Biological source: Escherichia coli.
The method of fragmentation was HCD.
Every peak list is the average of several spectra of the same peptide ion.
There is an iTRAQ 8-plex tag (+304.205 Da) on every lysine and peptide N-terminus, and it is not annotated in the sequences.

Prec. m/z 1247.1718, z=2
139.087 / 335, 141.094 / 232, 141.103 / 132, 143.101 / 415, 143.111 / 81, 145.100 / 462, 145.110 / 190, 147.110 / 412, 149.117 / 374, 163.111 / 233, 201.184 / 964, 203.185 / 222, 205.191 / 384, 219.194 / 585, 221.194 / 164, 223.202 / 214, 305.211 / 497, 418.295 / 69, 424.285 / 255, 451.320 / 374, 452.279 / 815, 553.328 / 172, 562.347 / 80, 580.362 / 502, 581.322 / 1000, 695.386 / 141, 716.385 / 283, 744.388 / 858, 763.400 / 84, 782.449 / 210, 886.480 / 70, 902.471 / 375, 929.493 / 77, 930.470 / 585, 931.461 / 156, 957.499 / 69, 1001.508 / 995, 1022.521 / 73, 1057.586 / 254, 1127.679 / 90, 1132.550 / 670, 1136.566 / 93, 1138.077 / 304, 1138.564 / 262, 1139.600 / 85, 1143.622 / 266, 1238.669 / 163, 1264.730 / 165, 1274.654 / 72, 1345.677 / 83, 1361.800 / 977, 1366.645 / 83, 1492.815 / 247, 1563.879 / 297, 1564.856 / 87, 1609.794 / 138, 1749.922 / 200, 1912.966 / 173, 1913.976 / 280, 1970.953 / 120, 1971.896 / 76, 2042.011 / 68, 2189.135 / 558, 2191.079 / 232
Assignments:
451.320	y1 +K
580.362	y2 +E
695.386	y3 +D
1127.679	y4 +K
1264.730	y5 +H
1361.800	y6 +P
1492.815	y7 +M
1563.879	y8 +A
782.449	y8++
1749.922	y9 +W
1912.966	y10 +Y
2042.011	y11 +E
452.279	b1 +F
581.322	b2 +E
744.388	b3 +Y
930.470	b4 +W
1001.508	b5 +A
1132.550	b6 +M
1366.645	b8 +PH
1913.976	b10 +KD
957.499	b10++
562.347	y2-H2O
424.285	a1
553.328	a2
716.385	a3
902.471	a4
1238.669	parent-NH3++
305.211	tag ion
931.461	b4 M+1
Peptide: FEYWAMPHKDEK
Probability: 99%
Theoretical neutral mass: 2492.3290 Da
Explained intensity: 56%
Protein match: Protein/nucleic acid deglycase 1 (hchA, P31658)
Protein positions: 104-115
Order not shown by the fragments: none